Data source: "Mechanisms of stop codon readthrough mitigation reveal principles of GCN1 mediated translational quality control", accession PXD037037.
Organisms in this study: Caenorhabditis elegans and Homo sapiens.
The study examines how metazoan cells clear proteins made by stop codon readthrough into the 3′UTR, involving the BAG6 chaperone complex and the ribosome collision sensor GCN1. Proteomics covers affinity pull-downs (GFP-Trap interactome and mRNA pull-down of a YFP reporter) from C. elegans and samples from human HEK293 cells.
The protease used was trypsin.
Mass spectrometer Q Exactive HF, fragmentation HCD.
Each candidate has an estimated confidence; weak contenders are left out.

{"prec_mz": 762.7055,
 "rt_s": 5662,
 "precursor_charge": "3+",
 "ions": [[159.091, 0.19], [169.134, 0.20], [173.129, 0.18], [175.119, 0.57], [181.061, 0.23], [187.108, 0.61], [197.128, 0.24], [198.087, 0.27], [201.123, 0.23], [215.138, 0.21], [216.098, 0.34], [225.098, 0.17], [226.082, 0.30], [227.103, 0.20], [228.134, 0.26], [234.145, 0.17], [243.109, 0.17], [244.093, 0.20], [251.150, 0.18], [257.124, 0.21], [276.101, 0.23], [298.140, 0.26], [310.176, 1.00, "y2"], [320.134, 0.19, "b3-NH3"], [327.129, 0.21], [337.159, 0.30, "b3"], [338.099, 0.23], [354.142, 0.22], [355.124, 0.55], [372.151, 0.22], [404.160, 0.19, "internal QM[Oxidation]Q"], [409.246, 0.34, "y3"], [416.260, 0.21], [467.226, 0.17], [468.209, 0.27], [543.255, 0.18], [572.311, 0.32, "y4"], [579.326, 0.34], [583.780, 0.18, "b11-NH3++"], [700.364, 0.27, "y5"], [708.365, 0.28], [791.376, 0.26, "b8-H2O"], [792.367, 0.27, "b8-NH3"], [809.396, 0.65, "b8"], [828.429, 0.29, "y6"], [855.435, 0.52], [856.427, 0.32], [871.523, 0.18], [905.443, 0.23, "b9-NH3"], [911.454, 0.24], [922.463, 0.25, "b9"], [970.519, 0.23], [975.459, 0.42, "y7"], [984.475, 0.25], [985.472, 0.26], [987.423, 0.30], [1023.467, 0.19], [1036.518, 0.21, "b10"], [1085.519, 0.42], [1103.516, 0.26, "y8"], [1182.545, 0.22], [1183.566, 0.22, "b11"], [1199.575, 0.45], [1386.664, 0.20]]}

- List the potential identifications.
  QAHLGSTNLNFQM[Oxidation]QQYVYK (0.99)

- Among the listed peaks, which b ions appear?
  b3, b8, b9, b10 and b11.

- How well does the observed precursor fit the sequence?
  The error is +2.1 ppm, given a calculated m/z of 762.7039.